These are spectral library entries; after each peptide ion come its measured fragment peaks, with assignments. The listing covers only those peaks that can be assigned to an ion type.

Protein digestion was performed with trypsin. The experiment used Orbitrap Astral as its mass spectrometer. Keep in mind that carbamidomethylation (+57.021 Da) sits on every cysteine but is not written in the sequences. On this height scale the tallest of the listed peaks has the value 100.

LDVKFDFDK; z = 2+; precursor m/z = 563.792
120.0805 -- 34.6 "imm. F"
129.1020 -- 100.0 "y1-H2O"
147.1124 -- 38.3 "y1"
201.1227 -- 28.1 "a2"
228.1703 -- 24.1 "internal VK"
229.1178 -- 38.4 "b2"
262.1392 -- 32.9 "y2"
400.2024 -- 44.8 "y6++"
409.2077 -- 49.5 "y3"
449.7359 -- 48.8 "y7++"
490.2647 -- 22.0 "internal DVKF"
507.2496 -- 33.0 "y8++"
507.7509 -- 36.8 "y8++ iso1"
671.3015 -- 88.8 "y5"
799.3962 -- 53.4 "y6"
898.4635 -- 30.2 "y7"
1013.4922 -- 26.9 "y8"
ID confidence: secure, 99%